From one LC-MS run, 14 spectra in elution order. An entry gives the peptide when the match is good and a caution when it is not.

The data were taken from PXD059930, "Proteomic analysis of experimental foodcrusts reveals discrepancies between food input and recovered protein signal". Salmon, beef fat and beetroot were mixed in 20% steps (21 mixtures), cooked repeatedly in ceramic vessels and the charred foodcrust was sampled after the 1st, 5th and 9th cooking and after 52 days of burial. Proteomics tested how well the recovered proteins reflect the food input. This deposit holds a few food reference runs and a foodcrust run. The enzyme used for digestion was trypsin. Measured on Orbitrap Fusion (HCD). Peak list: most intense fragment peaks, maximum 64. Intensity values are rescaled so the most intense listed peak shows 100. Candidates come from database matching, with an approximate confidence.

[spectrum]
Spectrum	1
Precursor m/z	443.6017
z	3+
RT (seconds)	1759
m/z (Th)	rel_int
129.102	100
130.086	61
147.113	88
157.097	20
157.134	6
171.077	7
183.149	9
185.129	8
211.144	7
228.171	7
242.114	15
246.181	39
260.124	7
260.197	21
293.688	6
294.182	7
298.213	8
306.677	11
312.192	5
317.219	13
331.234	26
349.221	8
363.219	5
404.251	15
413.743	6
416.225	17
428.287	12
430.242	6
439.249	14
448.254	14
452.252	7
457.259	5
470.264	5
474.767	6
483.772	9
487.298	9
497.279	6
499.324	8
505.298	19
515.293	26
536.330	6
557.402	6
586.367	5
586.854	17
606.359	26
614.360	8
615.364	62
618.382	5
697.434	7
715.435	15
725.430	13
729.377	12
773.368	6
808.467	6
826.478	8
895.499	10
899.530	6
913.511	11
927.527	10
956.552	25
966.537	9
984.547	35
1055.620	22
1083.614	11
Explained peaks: 147.113 [y1+ +K]; 246.181 [y2+ +V]; 317.219 [y3+ +A]; 404.251 [y4+ +S]; 505.298 [y5+ +T]; 618.382 [y6+ +L]; 715.435 [y7+ +P]; 536.330 [y10++ +TRV]; 586.854 [y11++ +T]; 615.364 [y12++ +G]; 157.097 [b2+ +VG]; 515.293 [b5+ +TTR]; 614.360 [b6+ +V]; 1083.614 [b11+]; 130.086 [y1-NH3+]; 228.171 [y2-H2O+]; 606.359 [y12-H2O++]; 497.279 [b5-H2O+]; 129.102 [a2+]; 487.298 [a5+]; 586.367 [a6+]; 1055.620 [a11+]; 183.149 [internal-PL-CO]; 211.144 [internal-PL]; 242.114 [internal-GTT-H2O]; 260.124 [internal-GTT]; 294.182 [internal-PLT-H2O]; 312.192 [internal-PLT]; 416.225 [internal-GTTR]; 470.264 [internal-PLTSA]
Interpretation: VGTTRVPLTSAVK (confident, 99%)
Cleavages seen: 11 of 12
Organism: Salmo salar

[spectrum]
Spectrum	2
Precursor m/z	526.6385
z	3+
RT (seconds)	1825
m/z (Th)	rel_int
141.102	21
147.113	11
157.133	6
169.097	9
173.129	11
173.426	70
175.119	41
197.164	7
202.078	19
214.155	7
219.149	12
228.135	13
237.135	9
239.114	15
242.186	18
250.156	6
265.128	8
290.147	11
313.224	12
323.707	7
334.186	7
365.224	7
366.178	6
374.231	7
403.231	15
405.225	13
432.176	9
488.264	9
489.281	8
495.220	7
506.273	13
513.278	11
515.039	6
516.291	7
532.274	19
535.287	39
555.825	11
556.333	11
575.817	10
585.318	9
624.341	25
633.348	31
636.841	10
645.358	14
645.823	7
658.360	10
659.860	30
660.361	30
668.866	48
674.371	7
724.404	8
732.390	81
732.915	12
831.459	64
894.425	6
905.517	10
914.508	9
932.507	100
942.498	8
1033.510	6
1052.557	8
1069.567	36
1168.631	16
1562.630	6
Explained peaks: 175.119 [y1+ +R]; 290.147 [y2+ +D]; 403.231 [y3+ +L]; 532.274 [y4+ +E]; 645.358 [y5+ +L]; 732.390 [y6+ +S]; 831.459 [y7+ +V]; 932.507 [y8+ +T]; 1069.567 [y9+ +H]; 535.287 [y9++]; 1168.631 [y10+ +V]; 633.348 [y11++ +P]; 668.866 [y12++ +A]; 732.915 [y13++ +K]; 242.186 [b2+ +LK]; 313.224 [b3+ +A]; 323.707 [b6++ +PVH]; 374.231 [b7++ +T]; 575.817 [y10-H2O++]; 624.341 [y11-H2O++]; 659.860 [y12-H2O++]; 724.404 [y13-NH3++]; 365.224 [b7-H2O++]; 141.102 [internal-AP-CO]; 169.097 [internal-AP]; 237.135 [internal-VH]; 239.114 [internal-HT]; 334.186 [internal-PVH]; 405.225 [internal-APVH]; 660.361 [y12-H2O++ M+1]
Interpretation: LKAPVHTVSLELDR (confident, 99%)
Cleavages seen: 13 of 13
Organism: Salmo salar

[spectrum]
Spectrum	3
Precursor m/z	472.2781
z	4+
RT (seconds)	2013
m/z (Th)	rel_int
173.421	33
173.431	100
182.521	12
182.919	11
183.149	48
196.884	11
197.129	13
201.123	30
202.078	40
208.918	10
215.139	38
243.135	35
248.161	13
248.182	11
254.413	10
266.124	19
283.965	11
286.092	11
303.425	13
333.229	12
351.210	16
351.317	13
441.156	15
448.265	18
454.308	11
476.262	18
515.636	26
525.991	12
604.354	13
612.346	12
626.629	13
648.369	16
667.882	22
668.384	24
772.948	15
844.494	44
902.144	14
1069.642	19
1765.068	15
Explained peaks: 248.161 [y2+ +TK]; 648.369 [y5+ +ITW]; 844.494 [y7+ +PV]; 1069.642 [y9+ +PK]; 667.882 [y12++ +AGH]; 772.948 [y14++ +PI]; 515.636 [y14+++]; 243.135 [b2+ +IE]; 215.139 [a2+]; 266.124 [internal-AGH]; 476.262 [internal-PIAGH]; 668.384 [y12++ M+1]
Interpretation: IEVPIAGHPKPVITWTK (probable, 90%)
Cleavages seen: 7 of 16

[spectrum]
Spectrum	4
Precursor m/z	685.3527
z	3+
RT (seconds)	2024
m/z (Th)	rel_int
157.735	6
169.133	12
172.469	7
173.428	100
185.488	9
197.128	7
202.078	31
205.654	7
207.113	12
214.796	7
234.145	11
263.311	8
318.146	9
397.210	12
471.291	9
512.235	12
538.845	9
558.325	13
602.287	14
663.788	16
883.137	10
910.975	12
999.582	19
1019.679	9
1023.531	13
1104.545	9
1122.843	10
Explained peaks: 234.145 [y2+ +SK]; 397.210 [y3+ +Y]; 512.235 [y4+ +D]; 1023.531 [y9+]; 602.287 [b11++]; 318.146 [b3-H2O+]; 207.113 [a2+]
Interpretation: FSTTLKTDHGDILIDYSK (probable, 90%)
Cleavages seen: 5 of 17
Organism: Salmo salar

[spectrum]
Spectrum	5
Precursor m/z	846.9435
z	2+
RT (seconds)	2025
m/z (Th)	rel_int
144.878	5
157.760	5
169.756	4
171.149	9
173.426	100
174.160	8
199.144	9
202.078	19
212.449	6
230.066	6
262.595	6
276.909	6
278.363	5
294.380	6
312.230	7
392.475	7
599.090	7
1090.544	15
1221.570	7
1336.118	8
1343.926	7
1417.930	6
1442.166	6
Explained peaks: 199.144 [b2+ +VV]; 312.230 [b3+ +I]; 1090.544 [b10+]; 171.149 [a2+]
Interpretation: VVIYQGDSEVSAVAAGK (possible, 60%)

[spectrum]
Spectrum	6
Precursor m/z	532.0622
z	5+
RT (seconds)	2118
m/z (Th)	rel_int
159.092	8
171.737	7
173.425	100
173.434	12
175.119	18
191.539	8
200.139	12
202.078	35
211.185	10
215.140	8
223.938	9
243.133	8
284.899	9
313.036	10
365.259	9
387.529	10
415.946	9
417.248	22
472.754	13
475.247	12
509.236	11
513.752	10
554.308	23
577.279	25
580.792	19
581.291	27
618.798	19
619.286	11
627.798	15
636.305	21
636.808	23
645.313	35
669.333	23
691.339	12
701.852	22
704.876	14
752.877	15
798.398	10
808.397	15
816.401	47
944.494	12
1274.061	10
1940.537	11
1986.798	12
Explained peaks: 175.119 [y1+ +R]; 417.248 [y3+ +IE]; 554.308 [y4+ +H]; 669.333 [y5+ +D]; 816.401 [y6+ +F]; 944.494 [y7+ +K]; 472.754 [y7++]; 580.792 [y9++ +SE]; 387.529 [y9+++]; 645.313 [y10++ +E]; 701.852 [y11++ +L]; 200.139 [b2+ +AK]; 577.279 [b9++]; 627.798 [b10++ +T]; 798.398 [y6-H2O+]; 636.305 [y10-H2O++]; 636.808 [y10-NH3++]; 691.339 [b6-NH3+]; 618.798 [b10-H2O++]; 619.286 [b10-NH3++]; 215.140 [internal-TL]; 243.133 [internal-EL]; 509.236 [internal-ELHE]; 159.092 [immonium W]; 581.291 [y9++ M+1]
Interpretation: AKELHEWMQTLESEKFDHIER (confident, 99%)
Cleavages seen: 11 of 20
Organism: Salmo salar

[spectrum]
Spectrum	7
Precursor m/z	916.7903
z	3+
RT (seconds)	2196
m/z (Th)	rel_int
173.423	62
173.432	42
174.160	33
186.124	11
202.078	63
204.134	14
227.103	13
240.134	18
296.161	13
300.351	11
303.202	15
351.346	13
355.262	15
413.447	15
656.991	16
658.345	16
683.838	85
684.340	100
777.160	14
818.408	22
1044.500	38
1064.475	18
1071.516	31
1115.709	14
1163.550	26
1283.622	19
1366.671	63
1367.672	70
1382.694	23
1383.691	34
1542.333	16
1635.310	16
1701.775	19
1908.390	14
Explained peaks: 204.134 [y2+ +GK]; 303.202 [y3+ +V]; 658.345 [y6+ +PEE]; 1071.516 [y10+]; 1366.671 [y13+ +PPT]; 683.838 [y13++]; 818.408 [b7+]; 1044.500 [b9+ +PE]; 1283.622 [b12+ +PAA]; 1382.694 [b13+ +V]; 186.124 [y2-H2O+]; 240.134 [b2-NH3+]; 296.161 [internal-PPT]; 684.340 [y13++ M+1]; 1367.672 [y13+ M+1]; 1383.691 [b13+ M+1]
Interpretation: KQAFLDDPEPAAVPPTPQGMPEEVGK (probable, 90%)
Cleavages seen: 8 of 25

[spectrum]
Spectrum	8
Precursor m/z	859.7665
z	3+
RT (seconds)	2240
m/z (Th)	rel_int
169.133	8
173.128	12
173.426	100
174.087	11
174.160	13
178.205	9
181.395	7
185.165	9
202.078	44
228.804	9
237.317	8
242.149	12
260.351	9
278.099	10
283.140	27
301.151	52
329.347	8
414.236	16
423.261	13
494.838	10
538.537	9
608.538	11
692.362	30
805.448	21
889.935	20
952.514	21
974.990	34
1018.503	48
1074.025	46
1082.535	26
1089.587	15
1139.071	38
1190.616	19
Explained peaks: 423.261 [y3+ +YLK]; 692.362 [y6+ +GPD]; 805.448 [y7+ +L]; 952.514 [y8+ +F]; 1190.616 [y10+ +TH]; 889.935 [y15++]; 974.990 [y17++ +GL]; 1018.503 [y18++ +S]; 1082.535 [y19++ +Q]; 1139.071 [y20++ +L]; 301.151 [b3+ +NSV]; 414.236 [b4+ +L]; 1074.025 [y19-NH3++]; 283.140 [b3-H2O+]; 174.087 [a2+]; 242.149 [internal-LQ]
Interpretation: NSVLQSGLSDEEKTHFLGPDYLK (confident, 99%)
Cleavages seen: 10 of 22
Organism: Salmo salar

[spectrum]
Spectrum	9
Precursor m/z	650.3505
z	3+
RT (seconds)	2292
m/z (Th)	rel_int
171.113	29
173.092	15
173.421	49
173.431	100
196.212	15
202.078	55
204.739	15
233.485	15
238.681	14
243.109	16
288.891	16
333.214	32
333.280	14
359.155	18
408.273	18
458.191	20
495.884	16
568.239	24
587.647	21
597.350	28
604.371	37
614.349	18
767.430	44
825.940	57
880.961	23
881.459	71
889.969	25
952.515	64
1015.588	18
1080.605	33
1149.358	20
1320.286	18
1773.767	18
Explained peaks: 333.214 [y3+ +SVK]; 604.371 [y6+ +SAL]; 767.430 [y7+ +Y]; 952.515 [y9+ +NA]; 1080.605 [y10+ +K]; 597.350 [y11++ +I]; 825.940 [y15++]; 889.969 [y16++ +Q]; 171.113 [b2+ +AV]; 880.961 [y16-H2O++]; 881.459 [y16-NH3++]; 243.109 [internal-QN]; 458.191 [internal-NLDD]
Interpretation: AVQNLDDIKNAYSALSVK (probable, 90%)
Cleavages seen: 8 of 17

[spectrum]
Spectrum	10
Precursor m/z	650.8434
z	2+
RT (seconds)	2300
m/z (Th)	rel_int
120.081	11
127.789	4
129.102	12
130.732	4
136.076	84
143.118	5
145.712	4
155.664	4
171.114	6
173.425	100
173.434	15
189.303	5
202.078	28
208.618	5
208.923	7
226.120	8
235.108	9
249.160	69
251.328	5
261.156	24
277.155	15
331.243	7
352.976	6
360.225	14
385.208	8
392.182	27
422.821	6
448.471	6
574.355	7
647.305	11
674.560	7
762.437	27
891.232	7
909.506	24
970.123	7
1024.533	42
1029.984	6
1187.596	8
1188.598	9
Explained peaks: 261.156 [y2+ +NK]; 360.225 [y3+ +V]; 574.355 [y5+ +TL]; 762.437 [y7+ +ST]; 909.506 [y8+ +F]; 1024.533 [y9+ +D]; 1187.596 [y10+ +Y]; 277.155 [b2+ +LY]; 392.182 [b3+ +D]; 129.102 [y1-H2O+]; 249.160 [a2+]; 235.108 [internal-FS]; 120.081 [immonium F]; 136.076 [immonium Y]; 1188.598 [y10+ M+1]
Interpretation: LYDFSTTLVNK (confident, 99%)
Cleavages seen: 7 of 10

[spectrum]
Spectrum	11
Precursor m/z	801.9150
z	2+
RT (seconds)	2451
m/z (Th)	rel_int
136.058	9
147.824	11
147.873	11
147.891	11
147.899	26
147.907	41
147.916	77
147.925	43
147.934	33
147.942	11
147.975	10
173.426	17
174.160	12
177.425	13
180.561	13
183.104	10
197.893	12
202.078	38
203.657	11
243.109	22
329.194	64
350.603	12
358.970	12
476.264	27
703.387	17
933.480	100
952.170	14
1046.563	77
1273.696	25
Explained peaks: 329.194 [y3+ +PGR]; 476.264 [y4+ +F]; 703.387 [y6+ +NL]; 933.480 [y8+ +TE]; 1046.563 [y9+ +I]; 1273.696 [y11+ +NL]
Interpretation: SNQNLITENLFPGR (probable, 90%)
Cleavages seen: 6 of 13
Organism: Salmo salar

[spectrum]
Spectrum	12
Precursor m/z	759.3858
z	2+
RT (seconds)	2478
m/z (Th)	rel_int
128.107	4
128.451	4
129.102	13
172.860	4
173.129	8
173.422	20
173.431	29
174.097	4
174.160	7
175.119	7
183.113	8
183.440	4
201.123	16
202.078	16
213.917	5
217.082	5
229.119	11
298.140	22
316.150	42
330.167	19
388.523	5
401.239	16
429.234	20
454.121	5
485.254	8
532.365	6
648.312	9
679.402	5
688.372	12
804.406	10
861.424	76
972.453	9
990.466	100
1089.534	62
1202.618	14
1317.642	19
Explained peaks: 175.119 [y1+ +R]; 485.254 [y3+ +YF]; 648.312 [y4+ +Y]; 804.406 [y6+ +GV]; 861.424 [y7+ +G]; 990.466 [y8+ +E]; 1089.534 [y9+ +V]; 1202.618 [y10+ +L]; 1317.642 [y11+ +D]; 201.123 [b2+ +VT]; 316.150 [b3+ +D]; 429.234 [b4+ +L]; 972.453 [y8-H2O+]; 183.113 [b2-H2O+]; 298.140 [b3-H2O+]; 173.129 [a2+]; 401.239 [a4+]; 217.082 [internal-TD]; 229.119 [internal-DL]; 330.167 [internal-TDL]
Interpretation: VTDLVEGGVYYFR (confident, 99%)
Cleavages seen: 9 of 12

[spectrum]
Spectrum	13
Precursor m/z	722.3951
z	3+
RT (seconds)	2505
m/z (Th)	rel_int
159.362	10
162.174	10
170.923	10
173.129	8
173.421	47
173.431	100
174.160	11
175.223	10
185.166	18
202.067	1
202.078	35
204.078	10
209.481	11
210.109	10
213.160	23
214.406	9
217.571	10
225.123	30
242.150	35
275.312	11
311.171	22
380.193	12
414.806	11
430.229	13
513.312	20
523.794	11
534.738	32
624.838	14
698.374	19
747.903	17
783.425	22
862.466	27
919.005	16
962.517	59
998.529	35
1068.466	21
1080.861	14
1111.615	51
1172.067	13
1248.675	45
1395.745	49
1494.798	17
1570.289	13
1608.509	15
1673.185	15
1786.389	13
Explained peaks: 513.312 [y4+]; 998.529 [y8+]; 1111.615 [y9+ +L]; 1248.675 [y10+ +H]; 624.838 [y10++]; 1395.745 [y11+ +F]; 698.374 [y11++]; 1494.798 [y12+ +V]; 747.903 [y12++]; 783.425 [y13++ +A]; 862.466 [y15++ +SA]; 919.005 [y16++ +I]; 962.517 [y17++ +S]; 242.150 [b2+ +IQ]; 225.123 [b2-NH3+]; 311.171 [b3-H2O+]; 380.193 [internal-HLE]
Interpretation: IQSISAAVFHLEQVEQPLR (confident, 99%)
Cleavages seen: 10 of 18
Organism: Salmo salar

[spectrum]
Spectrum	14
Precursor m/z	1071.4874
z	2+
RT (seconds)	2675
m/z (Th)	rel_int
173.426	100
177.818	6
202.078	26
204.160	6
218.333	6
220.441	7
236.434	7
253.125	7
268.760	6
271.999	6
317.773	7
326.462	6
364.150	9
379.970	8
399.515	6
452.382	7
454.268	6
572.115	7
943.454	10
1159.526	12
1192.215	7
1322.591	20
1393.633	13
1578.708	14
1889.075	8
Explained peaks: 943.454 [y7+]; 1159.526 [y9+ +TD]; 1322.591 [y10+ +Y]; 1393.633 [y11+ +A]; 1578.708 [y13+ +GQ]; 364.150 [b3+ +TFD]
Interpretation: TFDLSGQAYTDAYEEYLR (probable, 90%)
Cleavages seen: 6 of 17